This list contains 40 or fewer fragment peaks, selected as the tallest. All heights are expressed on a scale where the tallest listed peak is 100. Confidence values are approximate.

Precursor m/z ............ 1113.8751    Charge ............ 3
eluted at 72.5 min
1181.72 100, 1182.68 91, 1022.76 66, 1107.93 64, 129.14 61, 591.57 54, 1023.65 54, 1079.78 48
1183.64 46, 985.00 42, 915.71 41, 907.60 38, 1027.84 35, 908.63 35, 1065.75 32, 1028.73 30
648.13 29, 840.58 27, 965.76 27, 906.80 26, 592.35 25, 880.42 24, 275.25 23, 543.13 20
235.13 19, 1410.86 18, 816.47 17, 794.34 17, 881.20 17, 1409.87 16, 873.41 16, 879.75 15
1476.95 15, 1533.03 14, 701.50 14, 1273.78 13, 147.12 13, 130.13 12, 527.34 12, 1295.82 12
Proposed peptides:
  FSVCVLGDQQHCDEAKAVDIPHMDIEALKK: 90%
Elemental formula: C144H231N39O46S3; Calculated mass: 3338.6098 Da; Precursor mass error: -1.9 ppm; Intensity explained: 62%; From protein: Large ribosomal subunit protein uL1 (RPL10A, P62906); Stretches of unproven order: F1-S2, V3-D8, Q9-V18, H22-M23, I25-A27
Fragment ions: 129.14 y1-H2O, 147.12 y1, 235.13 b2, 275.25 y2, 543.13 y9^2+, 591.57 y10^2+, 648.13 y11^2+, 701.50 y6, 816.47 y7, 840.58 y22^3+, 907.60 b17-H2O^2+, 965.76 b18^2+, 985.00 b27^3+, 1022.76 b28^3+, 1079.78 b20^2+, 1107.93 p-H2O^3+, 1181.72 y10, 1182.68 y10 isotope, 1409.87 y12, 1476.95 b27^2+, 1533.03 b28^2+

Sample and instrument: This sample is of Homo sapiens origin. Sample details: strain: HEK293T; material: cells; extract: GFP-Trap immunoprecipitate, on-bead tryptic digest. Protease: trypsin. Setup: Orbitrap Fusion, HCD. Fragments were measured at unit resolution, so match them within 0.5 m/z.